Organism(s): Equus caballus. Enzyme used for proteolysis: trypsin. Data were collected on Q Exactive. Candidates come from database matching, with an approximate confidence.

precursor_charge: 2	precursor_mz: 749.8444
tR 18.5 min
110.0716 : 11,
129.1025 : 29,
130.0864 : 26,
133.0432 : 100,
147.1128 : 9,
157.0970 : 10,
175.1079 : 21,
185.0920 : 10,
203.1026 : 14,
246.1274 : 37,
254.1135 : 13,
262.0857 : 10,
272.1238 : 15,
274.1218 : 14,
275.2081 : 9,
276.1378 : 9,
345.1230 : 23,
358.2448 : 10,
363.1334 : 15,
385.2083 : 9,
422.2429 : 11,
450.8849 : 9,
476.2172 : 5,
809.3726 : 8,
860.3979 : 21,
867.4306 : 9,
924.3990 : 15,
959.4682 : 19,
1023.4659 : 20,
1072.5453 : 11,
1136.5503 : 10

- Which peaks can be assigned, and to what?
  147.1128,y1
275.2081,y2
422.2429,y3
809.3726,y6
924.3990,y7
1023.4659,y8
1136.5503,y9
203.1026,b2
363.1334,b3
476.2172,b4
129.1025,y1-H2O
130.0864,y1-NH3
358.2448,y3-CH4SO
860.3979,y7-CH4SO
959.4682,y8-CH4SO
1072.5453,y9-CH4SO
185.0920,b2-H2O
345.1230,b3-H2O
175.1079,a2
133.0432,imm(C(cam))

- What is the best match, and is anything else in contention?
  TTC(+57.02)LVDEEEM(+15.99)KK
Posterior probability: 99%